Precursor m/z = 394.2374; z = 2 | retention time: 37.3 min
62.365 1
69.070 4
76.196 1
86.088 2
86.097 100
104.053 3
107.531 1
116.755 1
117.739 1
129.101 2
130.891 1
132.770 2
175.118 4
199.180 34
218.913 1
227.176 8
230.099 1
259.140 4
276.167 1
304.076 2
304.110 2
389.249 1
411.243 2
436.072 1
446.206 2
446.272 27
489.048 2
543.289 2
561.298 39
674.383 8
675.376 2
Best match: ILDGITR (prob. 99%)
Modifications: none; Formula: C34H62N10O11; Calculated mass: 786.4600 Da; Matched intensity: 87%; Bond coverage: 6 of 6; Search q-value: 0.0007; Observed mass: 786.460 Da
Fragment assignments: 86.097 (immonium L/I) | 561.298 (y5) | 199.180 (a2) | 446.272 (y4) | 674.383 (y6) | 227.176 (b2) | 259.140 (y2-NH3) | 175.118 (y1) | 543.289 (y5-H2O) | 389.249 (y3) | 276.167 (y2)

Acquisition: Species: Maribacter sp. MAR_2009_72. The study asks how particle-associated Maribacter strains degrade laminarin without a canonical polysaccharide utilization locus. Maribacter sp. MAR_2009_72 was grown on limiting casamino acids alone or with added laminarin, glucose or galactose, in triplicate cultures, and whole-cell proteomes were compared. Recorded for this sample: strain: MAR_2009_72 (DSM 29384); material: cells; medium: HaHa_100V with 0.3 g/L casamino acids; treatment: galactose; dose: 2 g/L; time: harvest at OD600 0.25. Proteins were subjected to digestion with trypsin. Tandem mass spectra were obtained on Q Exactive HF by means of HCD fragmentation.